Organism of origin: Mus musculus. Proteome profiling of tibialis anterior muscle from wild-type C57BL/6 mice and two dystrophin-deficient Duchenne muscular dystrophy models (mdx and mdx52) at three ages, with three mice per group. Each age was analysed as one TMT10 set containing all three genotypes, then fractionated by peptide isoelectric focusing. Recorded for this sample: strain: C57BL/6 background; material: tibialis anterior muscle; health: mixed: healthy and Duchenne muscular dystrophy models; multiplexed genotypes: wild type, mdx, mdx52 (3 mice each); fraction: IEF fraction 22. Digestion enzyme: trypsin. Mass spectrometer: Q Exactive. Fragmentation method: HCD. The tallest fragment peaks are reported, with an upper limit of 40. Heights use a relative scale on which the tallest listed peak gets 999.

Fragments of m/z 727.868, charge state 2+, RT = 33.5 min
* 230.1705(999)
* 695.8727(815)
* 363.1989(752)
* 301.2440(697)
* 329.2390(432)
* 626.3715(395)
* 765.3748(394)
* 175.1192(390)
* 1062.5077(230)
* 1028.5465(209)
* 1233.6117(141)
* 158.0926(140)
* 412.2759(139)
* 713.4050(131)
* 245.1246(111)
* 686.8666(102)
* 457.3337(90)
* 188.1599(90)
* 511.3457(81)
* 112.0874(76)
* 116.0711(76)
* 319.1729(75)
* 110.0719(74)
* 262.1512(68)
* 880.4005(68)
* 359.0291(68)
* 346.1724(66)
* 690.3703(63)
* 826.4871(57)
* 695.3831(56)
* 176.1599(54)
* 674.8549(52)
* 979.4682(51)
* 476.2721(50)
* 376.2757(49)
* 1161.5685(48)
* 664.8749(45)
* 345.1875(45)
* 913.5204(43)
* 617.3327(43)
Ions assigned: 230.17 intact tag | 695.87 prec-CH4SO++ | 363.20 y3 | 301.24 a1 | 329.24 b1 | 626.37 b4-CH4SO | 765.37 y7 | 175.12 y1 | 1062.51 y10-CH4SO | 1028.55 b8-CH4SO | 158.09 y1-NH3 | 412.28 b2-CH4SO | 713.41 b5-CH4SO | 245.12 y2-NH3 | 511.35 b3-CH4SO | 112.09 Imm-R-NH3 | 262.15 y2 | 880.40 y8 | 346.17 y3-NH3 | 690.37 b4 | 826.49 b6-CH4SO | 979.47 y9 | 476.27 b2 | 345.19 y3-H2O | 913.52 b7-CH4SO
Peptide: (+229.16)-VM(+15.99)VDSISDTSR (90%)
Formula: C56[13C]4H104N15[15N]O23S
Monoisotopic mass: 1453.7285 Da
Share of listed intensity explained: 86%
Bonds covered: 7 of 10
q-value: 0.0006
Stretches of unproven order: S5-D8